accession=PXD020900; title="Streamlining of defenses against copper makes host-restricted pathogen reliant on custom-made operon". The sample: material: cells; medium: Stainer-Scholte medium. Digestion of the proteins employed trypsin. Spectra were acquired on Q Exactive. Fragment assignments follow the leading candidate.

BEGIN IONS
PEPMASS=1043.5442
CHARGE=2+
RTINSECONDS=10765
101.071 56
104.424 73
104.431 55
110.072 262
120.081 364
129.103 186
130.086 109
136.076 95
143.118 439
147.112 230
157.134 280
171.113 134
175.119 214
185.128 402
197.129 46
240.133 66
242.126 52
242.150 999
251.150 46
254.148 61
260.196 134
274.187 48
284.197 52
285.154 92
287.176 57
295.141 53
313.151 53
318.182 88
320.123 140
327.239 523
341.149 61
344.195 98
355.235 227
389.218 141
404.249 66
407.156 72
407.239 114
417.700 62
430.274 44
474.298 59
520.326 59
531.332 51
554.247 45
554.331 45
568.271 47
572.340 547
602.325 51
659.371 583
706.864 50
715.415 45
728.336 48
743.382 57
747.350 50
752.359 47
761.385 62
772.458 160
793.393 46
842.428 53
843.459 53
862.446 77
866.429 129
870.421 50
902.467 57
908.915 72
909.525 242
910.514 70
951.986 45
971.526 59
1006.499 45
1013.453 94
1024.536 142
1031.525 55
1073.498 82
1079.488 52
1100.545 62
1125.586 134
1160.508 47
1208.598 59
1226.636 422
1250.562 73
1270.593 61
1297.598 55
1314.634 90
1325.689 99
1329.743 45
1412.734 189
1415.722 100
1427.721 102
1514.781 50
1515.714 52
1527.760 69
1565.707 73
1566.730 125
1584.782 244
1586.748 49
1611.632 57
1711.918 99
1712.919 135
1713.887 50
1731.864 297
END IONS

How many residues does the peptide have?
It contains 21 residues.

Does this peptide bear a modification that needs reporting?
The answer is no.

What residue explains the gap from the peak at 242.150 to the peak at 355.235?
Gap 113.085: leucine or isoleucine (L/I), residue mass 113.084.

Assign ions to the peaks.
m/z 147.11: y1 +K
m/z 260.20: y2 +I
m/z 404.25: y4 +GS
m/z 572.34: y6 +PA
m/z 659.37: y7 +S
m/z 772.46: y8 +I
m/z 909.53: y9 +H
m/z 1024.54: y10 +D
m/z 1125.59: y11 +T
m/z 1226.64: y12 +T
m/z 1325.69: y13 +V
m/z 1412.73: y14 +S
m/z 706.86: y14 2+
m/z 1527.76: y15 +D
m/z 1584.78: y16 +G
m/z 1731.86: y17 +F
m/z 866.43: y17 2+
m/z 185.13: b2 +AL
m/z 242.15: b3 +G
m/z 355.24: b4 +I
m/z 761.39: b8
m/z 1314.63: b13
m/z 1427.72: b14 +I
m/z 870.42: b18 2+
m/z 129.10: y1-H2O
m/z 130.09: y1-NH3
m/z 554.33: y6-H2O
m/z 842.43: b9-H2O
m/z 157.13: a2
m/z 327.24: a4
m/z 143.12: internal-LG-CO
m/z 171.11: internal-LG
m/z 251.15: internal-HI
m/z 284.20: internal-LGI
m/z 313.15: internal-SPAG
m/z 318.18: internal-GIF
m/z 320.12: internal-FGD
m/z 407.16: internal-FGDS
m/z 110.07: H immonium
m/z 120.08: F immonium

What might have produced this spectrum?
1. ALGIFGDSVTTDHISPAGSIK (confidence 99%)

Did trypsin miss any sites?
Zero missed sites.

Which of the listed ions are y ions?
y1, y2, y4, y6, y7, y8, y9, y10, y11, y12, y13, y14, y15, y16 and y17.